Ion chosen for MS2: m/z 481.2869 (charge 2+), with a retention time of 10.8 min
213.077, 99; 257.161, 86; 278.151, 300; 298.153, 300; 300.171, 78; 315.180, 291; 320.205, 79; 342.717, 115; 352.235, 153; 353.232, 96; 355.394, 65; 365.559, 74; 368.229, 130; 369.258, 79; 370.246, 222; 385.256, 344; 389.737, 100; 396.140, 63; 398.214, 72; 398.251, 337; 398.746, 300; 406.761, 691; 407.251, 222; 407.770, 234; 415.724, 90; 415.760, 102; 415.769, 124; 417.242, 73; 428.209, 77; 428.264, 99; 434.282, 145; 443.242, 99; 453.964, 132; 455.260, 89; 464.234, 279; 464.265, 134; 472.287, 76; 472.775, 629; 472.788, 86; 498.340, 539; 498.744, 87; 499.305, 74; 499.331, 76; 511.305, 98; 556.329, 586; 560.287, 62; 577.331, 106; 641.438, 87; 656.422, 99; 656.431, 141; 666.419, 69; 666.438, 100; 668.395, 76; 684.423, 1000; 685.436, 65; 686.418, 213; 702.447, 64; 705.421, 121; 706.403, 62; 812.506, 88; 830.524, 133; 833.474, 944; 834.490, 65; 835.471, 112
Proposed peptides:
- KGAKIWKM: very high
Modified residues: none
Error: +1.4 ppm
Matched intensity: 58%
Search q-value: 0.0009
From protein: NMDA receptor synaptonuclear signaling and neuronal migration factor (Nsmf, Q99NF2)
Organism: Mus musculus
Stretches of unproven order: G2-A3
Fragment matches: y2 278.151 | y3 464.234 | y5 705.421 | y7 833.474 | y7(2+) 417.242 | b3 257.161 | b4 385.256 | b5 498.340 | b6 684.423 | b6(2+) 342.717 | b7 812.506 | b7(2+) 406.761 | y4-NH3 560.287 | b4-NH3 368.229 | b6-H2O 666.419 | b7-NH3(2+) 398.251 | a6 656.422 | prec-H2O(2+) 472.287 | prec-NH3(2+) 472.775 | int IW 300.171 | int WK 315.180 | int GAKI 370.246 | int KIW 428.264 | int AKIW 499.305 | prec-H2O(2+) M+1 472.788

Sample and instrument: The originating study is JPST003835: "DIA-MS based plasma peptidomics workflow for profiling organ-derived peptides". Species of origin: Mus musculus. Sample conditions: material: plasma; extract: endogenous peptide extract. Undigested sample; no protease applied. Spectra from timsTOF HT.